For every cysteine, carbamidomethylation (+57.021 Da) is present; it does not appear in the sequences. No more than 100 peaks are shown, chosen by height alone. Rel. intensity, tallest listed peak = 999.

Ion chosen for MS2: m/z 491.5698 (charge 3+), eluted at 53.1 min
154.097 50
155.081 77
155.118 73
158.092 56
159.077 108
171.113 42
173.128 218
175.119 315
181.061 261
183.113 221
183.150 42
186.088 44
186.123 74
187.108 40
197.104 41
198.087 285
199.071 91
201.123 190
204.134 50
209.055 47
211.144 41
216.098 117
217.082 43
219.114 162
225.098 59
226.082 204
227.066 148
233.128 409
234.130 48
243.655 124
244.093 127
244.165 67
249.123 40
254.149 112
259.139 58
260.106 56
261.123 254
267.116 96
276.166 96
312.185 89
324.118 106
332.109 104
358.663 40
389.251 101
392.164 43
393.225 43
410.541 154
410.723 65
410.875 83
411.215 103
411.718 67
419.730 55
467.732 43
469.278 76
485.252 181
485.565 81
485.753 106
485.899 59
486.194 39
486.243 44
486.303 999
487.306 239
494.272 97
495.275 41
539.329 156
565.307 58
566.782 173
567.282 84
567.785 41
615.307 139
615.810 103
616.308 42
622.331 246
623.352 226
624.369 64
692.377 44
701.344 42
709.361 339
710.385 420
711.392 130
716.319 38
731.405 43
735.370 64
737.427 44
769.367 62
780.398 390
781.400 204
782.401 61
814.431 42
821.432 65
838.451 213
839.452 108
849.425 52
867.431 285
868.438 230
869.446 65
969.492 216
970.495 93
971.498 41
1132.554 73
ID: QDPYMQSHPLTR - confident
Modifications: none
Theoretical neutral mass: 1471.6878 Da
Matched intensity: 51%
Bond coverage: 9 of 11
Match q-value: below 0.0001
From protein: Peptidase, M48 family (SPO2590, Q5LQA3)
Position in protein: 209-220
Taxon: Ruegeria pomeroyi
Observed mass: 1471.688 Da
Residues whose order the peaks leave open: Q1-D2, Q6-S7
Peak assignments:
| m/z | ion |
|---|---|
| 158.092 | y_1-NH3 |
| 175.119 | y_1 |
| 183.150 | internal-PL-CO |
| 186.123 | y_3-H2O^2 |
| 197.104 | internal-SH-CO |
| 211.144 | internal-PL |
| 216.098 | a_2 |
| 225.098 | internal-SH |
| 226.082 | b_2-H2O |
| 227.066 | b_2-NH3 |
| 233.128 | internal-PY-CO |
| 234.130 | internal-PY-CO M+1 |
| 243.655 | y_4^2 |
| 244.093 | b_2 |
| 259.139 | y_2-NH3 |
| 260.106 | internal-MQ |
| 261.123 | internal-PY |
| 276.166 | y_2 |
| 312.185 | y_5^2 |
| 324.118 | b_3-NH3 |
| 389.251 | y_3 |
| 392.164 | internal-PYM |
| 410.541 | y_10^3 |
| 410.723 | y_7-H2O^2 |
| 410.875 | y_10^3 M+1 |
| 411.215 | y_7-NH3^2 |
| 411.718 | y_7-NH3^2 M+1 |
| 419.730 | y_7^2 |
| 469.278 | y_4-NH3 |
| 485.252 | y_8^2 |
| 485.565 | precursor-H2O^3 |
| 485.753 | y_8^2 M+1 |
| 485.899 | precursor-H2O^3 M+1 |
| 486.194 | b_4-H2O |
| 486.303 | y_4 |
| 487.306 | y_4 M+1 |
| 566.782 | y_9^2 |
| 567.282 | y_9^2 M+1 |
| 567.785 | y_9^2 M+2 |
| 615.307 | y_10^2 |
| 615.810 | y_10^2 M+1 |
| 616.308 | y_10^2 M+2 |
| 692.377 | y_6-H2O |
| 821.432 | y_7-NH3 |
| 838.451 | y_7 |
| 839.452 | y_7 M+1 |
| 969.492 | y_8 |
| 970.495 | y_8 M+1 |
| 971.498 | y_8 M+2 |
| 1132.554 | y_9 |

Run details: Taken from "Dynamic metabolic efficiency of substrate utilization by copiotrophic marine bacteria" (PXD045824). Organisms in this study: Alteromonas macleodii and Ruegeria pomeroyi DSS-3. Digested with trypsin. The mass spectrometer was Orbitrap Fusion.